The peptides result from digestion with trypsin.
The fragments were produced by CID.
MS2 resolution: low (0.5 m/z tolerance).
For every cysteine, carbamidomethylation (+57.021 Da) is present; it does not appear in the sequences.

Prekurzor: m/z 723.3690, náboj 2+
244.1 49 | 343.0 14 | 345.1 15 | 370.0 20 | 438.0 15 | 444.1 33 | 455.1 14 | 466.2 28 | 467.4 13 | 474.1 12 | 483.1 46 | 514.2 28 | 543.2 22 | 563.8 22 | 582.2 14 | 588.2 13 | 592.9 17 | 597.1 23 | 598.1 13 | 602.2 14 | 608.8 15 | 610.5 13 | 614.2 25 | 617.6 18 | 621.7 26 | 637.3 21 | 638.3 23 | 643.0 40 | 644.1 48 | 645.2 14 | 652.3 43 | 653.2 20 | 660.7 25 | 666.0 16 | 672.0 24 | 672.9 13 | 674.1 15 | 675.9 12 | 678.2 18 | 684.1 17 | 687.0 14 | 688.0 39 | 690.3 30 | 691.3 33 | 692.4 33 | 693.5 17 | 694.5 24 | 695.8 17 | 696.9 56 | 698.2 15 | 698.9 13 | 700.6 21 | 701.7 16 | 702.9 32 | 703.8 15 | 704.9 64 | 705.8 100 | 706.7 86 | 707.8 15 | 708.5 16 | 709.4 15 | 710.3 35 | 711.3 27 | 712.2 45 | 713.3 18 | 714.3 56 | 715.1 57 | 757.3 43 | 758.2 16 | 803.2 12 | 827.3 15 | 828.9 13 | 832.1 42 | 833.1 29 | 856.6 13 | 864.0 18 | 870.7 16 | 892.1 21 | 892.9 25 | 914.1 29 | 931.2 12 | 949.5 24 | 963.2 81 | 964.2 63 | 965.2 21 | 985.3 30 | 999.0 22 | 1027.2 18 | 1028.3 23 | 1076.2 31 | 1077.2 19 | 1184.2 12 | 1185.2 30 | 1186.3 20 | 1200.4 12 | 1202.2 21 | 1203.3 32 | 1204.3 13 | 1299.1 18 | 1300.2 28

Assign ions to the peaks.
y3 at 345.1; y4 at 474.1; y5 at 588.2; y7 at 832.1; y8 at 963.2; y9 at 1076.2; y11^2 at 652.3; y12^2 at 688.0; b4 at 370.0; b5 at 483.1; b6 at 614.2; b11 at 1200.4; b5-17 at 466.2; b6-17 at 597.1; a5 at 455.1; precursor-18^2 at 714.3; precursor-17^2 at 715.1; y7 M+1 at 833.1; y8 M+1 at 964.2; y9 M+1 at 1077.2

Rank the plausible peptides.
{"AANLLMDENEVVK": "99%"}